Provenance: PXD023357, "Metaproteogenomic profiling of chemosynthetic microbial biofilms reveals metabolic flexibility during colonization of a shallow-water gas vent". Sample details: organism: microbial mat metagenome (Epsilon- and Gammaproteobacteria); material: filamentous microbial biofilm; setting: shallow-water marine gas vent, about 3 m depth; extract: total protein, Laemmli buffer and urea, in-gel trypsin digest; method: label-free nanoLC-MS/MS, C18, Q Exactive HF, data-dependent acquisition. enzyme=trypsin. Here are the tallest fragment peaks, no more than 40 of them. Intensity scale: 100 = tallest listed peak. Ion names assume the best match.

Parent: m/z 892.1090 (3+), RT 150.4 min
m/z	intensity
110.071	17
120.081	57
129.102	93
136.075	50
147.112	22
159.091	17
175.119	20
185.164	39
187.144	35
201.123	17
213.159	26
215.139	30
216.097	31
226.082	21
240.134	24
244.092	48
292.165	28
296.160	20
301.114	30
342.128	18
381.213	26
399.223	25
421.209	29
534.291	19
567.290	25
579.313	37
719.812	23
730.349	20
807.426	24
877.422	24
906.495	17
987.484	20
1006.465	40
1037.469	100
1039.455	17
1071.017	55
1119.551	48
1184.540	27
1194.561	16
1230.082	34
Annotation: immonium H = 110.07, immonium F = 120.08, y1-H2O = 129.10, immonium Y = 136.08, y1 = 147.11, b2 = 292.17, int(PED) = 342.13, b3 = 421.21, b4 = 534.29, y17 2+ = 1071.02
Assignment: YKELPEDVVALYHQFYEQFQK
Probability correct: 60%
Other contenders: anything else (40%)
Measured neutral mass: 2673.305 Da